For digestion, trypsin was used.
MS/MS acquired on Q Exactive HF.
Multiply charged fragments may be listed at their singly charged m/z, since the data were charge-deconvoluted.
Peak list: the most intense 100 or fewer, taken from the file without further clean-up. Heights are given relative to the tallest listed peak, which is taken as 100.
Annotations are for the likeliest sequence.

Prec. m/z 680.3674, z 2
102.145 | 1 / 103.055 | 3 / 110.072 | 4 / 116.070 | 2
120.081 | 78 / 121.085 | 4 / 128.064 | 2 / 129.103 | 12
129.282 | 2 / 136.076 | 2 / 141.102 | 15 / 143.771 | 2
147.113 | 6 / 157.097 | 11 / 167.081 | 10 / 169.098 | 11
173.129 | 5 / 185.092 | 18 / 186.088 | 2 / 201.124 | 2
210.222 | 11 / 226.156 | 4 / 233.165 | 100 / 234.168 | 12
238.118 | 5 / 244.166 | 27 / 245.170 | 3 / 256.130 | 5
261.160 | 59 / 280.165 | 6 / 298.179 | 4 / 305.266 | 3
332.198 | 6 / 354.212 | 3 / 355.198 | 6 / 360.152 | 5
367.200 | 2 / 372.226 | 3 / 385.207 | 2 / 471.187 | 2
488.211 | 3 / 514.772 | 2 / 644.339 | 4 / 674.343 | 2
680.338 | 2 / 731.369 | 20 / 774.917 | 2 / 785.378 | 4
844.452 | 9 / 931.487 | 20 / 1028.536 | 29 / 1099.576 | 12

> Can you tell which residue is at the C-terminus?
It is lysine (K).

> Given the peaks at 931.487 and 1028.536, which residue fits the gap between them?
Difference 97.049, in line with proline (P) (residue mass 97.053).

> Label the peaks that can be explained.
| m/z | ion |
|---|---|
| 147.113 | y1 |
| 244.166 | y2 |
| 372.226 | y3 |
| 644.339 | y6 |
| 731.369 | y7 |
| 844.452 | y8 |
| 931.487 | y9 |
| 1028.536 | y10 |
| 514.772 | y10^2+ |
| 1099.576 | y11 |
| 261.160 | b2 |
| 332.198 | b3 |
| 129.103 | y1-18 |
| 226.156 | y2-18 |
| 354.212 | y3-18 |
| 355.198 | y3-17 |
| 233.165 | a2 |
| 141.102 | int. AP-28 |
| 157.097 | int. PS-28 |
| 167.081 | int. PS-18 |
| 169.098 | int. AP |
| 173.129 | int. SL-28 |
| 185.092 | int. PS |
| 186.088 | int. NA |
| 201.124 | int. SL |
| 238.118 | int. APS-18 |
| 256.130 | int. APS |
| 280.165 | int. PSL-18 |
| 298.179 | int. PSL |
| 360.152 | int. SSNA |
| 385.207 | int. PSLS |
| 120.081 | imm. F |
| 121.085 | imm. F 13C |
| 234.168 | a2 13C |
| 245.170 | y2 13C |

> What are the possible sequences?
FIAPSLSSNAQPK (99%)

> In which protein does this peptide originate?
Penicillin-binding protein 1A (E6A55_17555, A0AAE6DH79), residues 397 to 409 (not unique: other genes encoding it, 1).

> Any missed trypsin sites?
Missed cleavages: none.